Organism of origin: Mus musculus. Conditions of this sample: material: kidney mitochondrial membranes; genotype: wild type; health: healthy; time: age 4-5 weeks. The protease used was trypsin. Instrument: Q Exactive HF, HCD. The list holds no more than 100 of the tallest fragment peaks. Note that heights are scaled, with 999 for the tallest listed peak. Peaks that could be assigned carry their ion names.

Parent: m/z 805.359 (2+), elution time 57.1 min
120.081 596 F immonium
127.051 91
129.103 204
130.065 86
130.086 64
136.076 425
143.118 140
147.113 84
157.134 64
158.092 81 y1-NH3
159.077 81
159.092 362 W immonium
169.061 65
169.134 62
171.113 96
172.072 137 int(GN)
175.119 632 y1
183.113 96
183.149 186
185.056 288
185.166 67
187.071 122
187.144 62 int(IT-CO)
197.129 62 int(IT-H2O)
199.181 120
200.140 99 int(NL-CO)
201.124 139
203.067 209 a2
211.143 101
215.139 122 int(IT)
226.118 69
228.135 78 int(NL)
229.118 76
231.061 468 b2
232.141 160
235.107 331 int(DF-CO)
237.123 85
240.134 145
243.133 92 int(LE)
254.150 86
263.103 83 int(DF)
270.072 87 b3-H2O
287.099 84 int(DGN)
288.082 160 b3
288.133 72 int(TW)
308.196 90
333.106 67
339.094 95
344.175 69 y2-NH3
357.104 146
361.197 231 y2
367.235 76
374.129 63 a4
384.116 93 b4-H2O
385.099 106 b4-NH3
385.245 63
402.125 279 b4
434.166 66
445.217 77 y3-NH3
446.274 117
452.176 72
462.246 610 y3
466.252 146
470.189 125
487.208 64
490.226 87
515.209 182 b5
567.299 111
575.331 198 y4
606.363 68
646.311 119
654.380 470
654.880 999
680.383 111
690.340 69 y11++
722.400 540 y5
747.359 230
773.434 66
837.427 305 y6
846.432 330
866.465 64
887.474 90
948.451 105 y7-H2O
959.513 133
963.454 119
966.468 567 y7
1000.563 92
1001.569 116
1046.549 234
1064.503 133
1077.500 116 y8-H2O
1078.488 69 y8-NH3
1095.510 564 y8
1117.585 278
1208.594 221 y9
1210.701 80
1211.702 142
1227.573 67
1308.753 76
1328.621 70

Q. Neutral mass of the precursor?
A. 1608.703 Da [(m/z − 1.00728) × 2].

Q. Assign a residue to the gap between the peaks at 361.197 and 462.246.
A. gap=101.049; residue=threonine (T); residue mass=101.048

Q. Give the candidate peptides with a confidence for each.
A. DDGNLEEDFITWR [firm, 99%]

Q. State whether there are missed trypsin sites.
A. No missed cleavages.

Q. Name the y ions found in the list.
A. y1, y2, y3, y4, y5, y6, y7, y8, y9 and y11.